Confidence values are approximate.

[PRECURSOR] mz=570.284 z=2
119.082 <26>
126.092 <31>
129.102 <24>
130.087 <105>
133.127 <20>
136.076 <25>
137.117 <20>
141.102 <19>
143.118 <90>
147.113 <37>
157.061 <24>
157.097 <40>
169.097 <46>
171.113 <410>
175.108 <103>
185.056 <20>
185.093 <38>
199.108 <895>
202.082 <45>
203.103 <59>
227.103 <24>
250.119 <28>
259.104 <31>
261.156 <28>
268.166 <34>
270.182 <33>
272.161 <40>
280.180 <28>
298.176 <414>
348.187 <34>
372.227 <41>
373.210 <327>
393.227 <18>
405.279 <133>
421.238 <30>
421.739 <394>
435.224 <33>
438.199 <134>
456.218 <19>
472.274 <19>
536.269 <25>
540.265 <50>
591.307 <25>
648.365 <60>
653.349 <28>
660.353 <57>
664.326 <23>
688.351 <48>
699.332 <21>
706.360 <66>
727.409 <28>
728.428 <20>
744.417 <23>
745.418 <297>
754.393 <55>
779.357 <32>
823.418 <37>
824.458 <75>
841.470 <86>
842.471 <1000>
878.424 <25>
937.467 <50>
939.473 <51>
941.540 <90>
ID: TTNYSTVPQ[+0.9840]K
Confidence in the match: medium, 80%
Fragment assignments: 129.102 [y1-H2O], 130.087 [y1-NH3], 136.076 [imm Y], 147.113 [y1], 175.108 [a2], 185.093 [b2-H2O], 203.103 [b2], 373.210 [y3], 472.274 [y4], 660.353 [y6], 823.418 [y7], 937.467 [y8]

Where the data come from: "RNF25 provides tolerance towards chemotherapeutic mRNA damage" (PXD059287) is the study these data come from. The sample was sourced from Homo sapiens. Sample conditions: strain: HAP1; material: cells; dose: 5 µM; time: 4 hours; extract: diGly (ubiquitin remnant) peptide enrichment. The proteins had been digested by trypsin. The measurements used Q Exactive Plus as the mass spectrometer and HCD for fragmentation.